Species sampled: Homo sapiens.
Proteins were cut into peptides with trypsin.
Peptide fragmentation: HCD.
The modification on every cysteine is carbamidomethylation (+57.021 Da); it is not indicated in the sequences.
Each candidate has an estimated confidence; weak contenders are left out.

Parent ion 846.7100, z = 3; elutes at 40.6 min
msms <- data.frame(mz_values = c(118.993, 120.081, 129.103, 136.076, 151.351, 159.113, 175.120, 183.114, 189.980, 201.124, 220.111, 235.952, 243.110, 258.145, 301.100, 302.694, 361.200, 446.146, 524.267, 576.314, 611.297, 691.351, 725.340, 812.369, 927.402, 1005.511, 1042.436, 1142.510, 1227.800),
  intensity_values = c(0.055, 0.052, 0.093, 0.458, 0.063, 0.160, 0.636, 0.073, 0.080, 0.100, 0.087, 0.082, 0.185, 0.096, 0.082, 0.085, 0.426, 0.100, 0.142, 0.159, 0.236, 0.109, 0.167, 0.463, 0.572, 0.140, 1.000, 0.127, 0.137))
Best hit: YGSGSGQQ[Deamidated]SVTGVTSVDDSNSYWR
Certainty: unlikely, 35%
Other possibilities: YGSGSGQ[Deamidated]QSVTGVTSVDDSNSYWR, unlikely, 35%; YGSGSGQQSVTGVTSVDDSNSYWR at M+1, unlikely, 20%
From protein: Stromal cell-derived factor 2 (SDF2, Q99470); Taxon: Homo sapiens; Measured neutral mass: 2537.108 Da
Peak identities (first sequence): y(1) +R at 175.120; y(2) +W at 361.200; y(3) +Y at 524.267; y(4) +S at 611.297; y(5) +N at 725.340; y(6) +S at 812.369; y(7) +D at 927.402; y(8) +D at 1042.436; int. VT-18 at 183.114; int. VT at 201.124; int. VTG at 258.145; imm. Y at 136.076